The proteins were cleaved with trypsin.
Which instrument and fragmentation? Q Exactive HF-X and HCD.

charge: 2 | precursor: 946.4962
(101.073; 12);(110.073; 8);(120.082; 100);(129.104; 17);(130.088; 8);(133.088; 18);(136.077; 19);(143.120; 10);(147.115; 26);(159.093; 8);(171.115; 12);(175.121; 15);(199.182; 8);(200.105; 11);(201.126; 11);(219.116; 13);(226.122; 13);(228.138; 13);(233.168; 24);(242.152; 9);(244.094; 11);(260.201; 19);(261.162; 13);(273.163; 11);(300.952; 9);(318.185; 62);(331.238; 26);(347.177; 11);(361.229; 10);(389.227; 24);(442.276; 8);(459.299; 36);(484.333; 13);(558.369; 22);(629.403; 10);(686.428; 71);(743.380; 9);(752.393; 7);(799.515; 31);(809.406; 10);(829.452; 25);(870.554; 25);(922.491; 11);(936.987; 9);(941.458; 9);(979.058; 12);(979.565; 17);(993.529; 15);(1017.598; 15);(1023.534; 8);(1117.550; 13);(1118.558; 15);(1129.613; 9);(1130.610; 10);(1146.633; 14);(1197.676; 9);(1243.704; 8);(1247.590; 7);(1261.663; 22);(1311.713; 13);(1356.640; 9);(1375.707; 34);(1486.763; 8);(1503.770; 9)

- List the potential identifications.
  GLFAQNDEM[+15.9949]ALGAVQALK (prob. 99%)

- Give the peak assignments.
  101.073 = imm Q | 120.082 = imm F | 129.104 = y1-H2O | 130.088 = y1-NH3 | 143.120 = a2 | 147.115 = y1 | 171.115 = b2 | 200.105 = internal AQ | 219.116 = internal FA | 228.138 = internal VQ | 233.168 = internal LF-CO | 242.152 = internal ALG | 260.201 = y2 | 261.162 = internal LF | 318.185 = b3 | 331.238 = y3 | 347.177 = internal FAQ | 361.229 = a4 | 389.227 = b4 | 442.276 = y4-NH3 | 459.299 = y4 | 558.369 = y5 | 629.403 = y6 | 686.428 = y7 | 743.380 = y14-H2O++ | 752.393 = y14++ | 799.515 = y8 | 870.554 = y9 | 1017.598 = y10 | 1129.613 = y11-NH3 | 1130.610 = y11-NH3 isotope | 1146.633 = y11 | 1261.663 = y12 | 1311.713 = y13-CH4SO | 1375.707 = y13 | 1503.770 = y14